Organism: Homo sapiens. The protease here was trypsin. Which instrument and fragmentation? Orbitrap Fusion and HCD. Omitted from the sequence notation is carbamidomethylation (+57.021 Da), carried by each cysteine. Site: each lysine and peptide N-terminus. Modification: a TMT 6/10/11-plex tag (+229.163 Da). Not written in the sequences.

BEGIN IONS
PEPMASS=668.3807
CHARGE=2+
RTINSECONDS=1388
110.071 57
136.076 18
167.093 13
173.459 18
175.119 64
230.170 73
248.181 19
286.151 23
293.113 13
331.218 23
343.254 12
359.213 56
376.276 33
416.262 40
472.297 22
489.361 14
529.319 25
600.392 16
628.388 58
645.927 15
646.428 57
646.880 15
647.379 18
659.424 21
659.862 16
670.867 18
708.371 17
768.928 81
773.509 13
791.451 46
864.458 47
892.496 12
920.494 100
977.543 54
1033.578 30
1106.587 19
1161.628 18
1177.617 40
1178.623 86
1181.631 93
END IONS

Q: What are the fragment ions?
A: 175.119 is y1 +R | 416.262 is y3 +LQ | 708.371 is y5 +YE | 864.458 is y7 +GV | 977.543 is y8 +I | 359.213 is b1 +E | 472.297 is b2 +I | 529.319 is b3 +G | 628.388 is b4 +V | 791.451 is b5 +Y | 920.494 is b6 +E | 1033.578 is b7 +L | 1161.628 is b8 +Q | 286.151 is y2-NH3 | 331.218 is a1 | 600.392 is a4 | 892.496 is a6 | 659.862 is p-NH3²⁺ | 293.113 is internal YE | 136.076 is imm Y | 230.170 is tag ion

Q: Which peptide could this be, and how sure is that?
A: EIGVYELQR
Confidence: secure
Other candidates: -

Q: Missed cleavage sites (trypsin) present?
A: None present.